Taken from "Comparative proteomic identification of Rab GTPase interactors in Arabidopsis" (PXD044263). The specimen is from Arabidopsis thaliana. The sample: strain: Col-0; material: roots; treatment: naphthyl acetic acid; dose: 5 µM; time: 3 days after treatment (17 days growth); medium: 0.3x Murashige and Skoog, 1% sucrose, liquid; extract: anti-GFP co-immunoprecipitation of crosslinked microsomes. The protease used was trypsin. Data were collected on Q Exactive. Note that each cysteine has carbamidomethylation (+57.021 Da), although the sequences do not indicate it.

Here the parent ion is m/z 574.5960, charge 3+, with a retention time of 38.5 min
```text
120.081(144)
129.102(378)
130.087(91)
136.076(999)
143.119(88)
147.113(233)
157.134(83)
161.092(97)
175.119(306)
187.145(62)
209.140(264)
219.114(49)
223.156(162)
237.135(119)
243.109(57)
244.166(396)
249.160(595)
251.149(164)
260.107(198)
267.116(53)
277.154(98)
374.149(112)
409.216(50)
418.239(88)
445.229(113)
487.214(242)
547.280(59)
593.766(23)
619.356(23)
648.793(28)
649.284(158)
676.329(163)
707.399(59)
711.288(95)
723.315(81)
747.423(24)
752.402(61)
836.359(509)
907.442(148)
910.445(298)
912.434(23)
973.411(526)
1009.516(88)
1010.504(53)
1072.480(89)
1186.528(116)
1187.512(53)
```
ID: LYMQNVHCEETAAR (confident, 99%)
Modifications: only the fixed ones
Calculated monoisotopic mass: 1720.7661 Da
Mass error: +0.0 ppm
Intensity explained: 61%
Bonds covered: 9 of 13
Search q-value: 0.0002
Explained peaks: 136.076: Imm-Y; 175.119: y1; 209.140: VH-CO internal; 237.135: VH internal; 243.109: QN internal; 249.160: a2; 260.107: MQ internal; 277.154: b2; 374.149: MQN internal; 418.239: y4; 487.214: y8++; 547.280: y5; 593.766: y10++; 648.793: y11-H2O++; 649.284: y11-NH3++; 676.329: y6; 723.315: y12++; 836.359: y7; 973.411: y8; 1072.480: y9; 1186.528: y10